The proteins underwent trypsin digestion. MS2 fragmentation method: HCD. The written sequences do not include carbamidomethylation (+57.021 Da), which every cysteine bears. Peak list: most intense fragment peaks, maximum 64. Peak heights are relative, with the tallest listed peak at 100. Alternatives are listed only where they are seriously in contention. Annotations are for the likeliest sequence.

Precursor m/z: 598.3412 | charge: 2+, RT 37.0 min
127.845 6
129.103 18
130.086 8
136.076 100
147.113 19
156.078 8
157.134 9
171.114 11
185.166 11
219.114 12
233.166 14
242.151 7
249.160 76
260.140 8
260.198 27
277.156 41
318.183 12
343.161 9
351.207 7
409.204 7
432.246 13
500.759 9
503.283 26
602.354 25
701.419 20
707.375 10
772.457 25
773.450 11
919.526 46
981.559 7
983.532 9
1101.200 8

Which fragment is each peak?
129.103 y1-H2O | 130.086 y1-NH3 | 136.076 imm. Y | 147.113 y1 | 171.114 int AV | 219.114 int FA | 249.160 a2 | 260.198 y2 | 277.156 b2 | 318.183 int FAV | 343.161 int VAGD | 432.246 y4 | 503.283 y5 | 602.354 y6 | 701.419 y7 | 772.457 y8 | 919.526 y9

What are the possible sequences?
YLFAVVAGDLK (prob. 0.99)

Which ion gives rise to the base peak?
m/z 136.076 is assigned as imm. Y, that is, the immonium ion of tyrosine.